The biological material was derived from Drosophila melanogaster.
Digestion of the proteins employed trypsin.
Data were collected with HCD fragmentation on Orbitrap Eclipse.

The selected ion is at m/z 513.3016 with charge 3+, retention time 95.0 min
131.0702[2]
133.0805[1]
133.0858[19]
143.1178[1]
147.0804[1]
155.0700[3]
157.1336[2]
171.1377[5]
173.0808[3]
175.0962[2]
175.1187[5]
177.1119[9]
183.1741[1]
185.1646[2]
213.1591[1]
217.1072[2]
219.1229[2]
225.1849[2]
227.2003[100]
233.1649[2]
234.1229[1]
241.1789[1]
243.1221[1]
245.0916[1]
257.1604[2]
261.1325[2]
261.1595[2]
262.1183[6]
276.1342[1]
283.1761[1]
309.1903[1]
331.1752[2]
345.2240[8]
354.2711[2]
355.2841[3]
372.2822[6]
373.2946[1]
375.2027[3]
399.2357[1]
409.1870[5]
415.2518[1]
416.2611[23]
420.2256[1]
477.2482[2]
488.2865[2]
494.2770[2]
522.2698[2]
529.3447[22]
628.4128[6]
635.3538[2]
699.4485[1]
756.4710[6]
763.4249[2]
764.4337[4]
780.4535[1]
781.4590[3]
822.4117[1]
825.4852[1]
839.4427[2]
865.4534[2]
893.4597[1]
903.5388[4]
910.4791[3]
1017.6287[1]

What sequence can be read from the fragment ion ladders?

The precursor at m/z 513.3016 with charge 3+ has a neutral mass of 1536.883 Da.

y ladder, starting at 19.018 for water plus a proton, read from the C-terminus:
y1 175.1187: +156.1009 = R
y3 345.2240: +170.1053 = a gap consistent with A + V, or G + L/I
y4 416.2611: +71.0371 = A
y5 529.3447: +113.0836 = L/I
y6 628.4128: +99.0681 = V
y7 699.4485: +71.0357 = A
y8 756.4710: +57.0225 = G
y9 903.5388: +147.0678 = F
Interval from the last y ion to the full peptide (MH+): 634.35 = a gap, left open

The b ions, taken from the N-terminus, build up from a proton (1.007):
b2 262.1183: +261.1110 = a gap consistent with F + N
b3 409.1870: +147.0687 = F
b4 522.2698: +113.0828 = L/I
b5 635.3538: +113.0840 = L/I
b7 839.4427: +204.0889 = a gap consistent with F + G
b8 910.4791: +71.0364 = A

Putting the steps together: [261.1110 Da]FLLFGAVLA[170.1053 Da]R. This is not a full sequence. I and L are not distinguished.

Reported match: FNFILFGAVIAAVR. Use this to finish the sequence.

FN accounts for the 261.1110 gap (calc. 261.111).
AV accounts for the 170.1053 gap (calc. 170.106).
The whole peptide comes to 1536.882 Da, against 1536.883 measured.

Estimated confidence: 99%
Peaks accounted for:
  416.26 y4
  529.34 y5
  345.22 y3
  628.41 y6
  262.12 b2
  756.47 y8
  409.19 b3
  175.12 y1
  903.54 y9
  375.20 int NFI
  910.48 b8
  839.44 b7
  522.27 b4
  257.16 y2-NH3
  635.35 b5
  494.28 a4
  488.29 int NFIL
  893.46 b8-NH3
  399.24 y4-NH3
  234.12 a2
  699.45 y7
  822.41 b7-NH3
  276.13 int FGA
  245.09 b2-NH3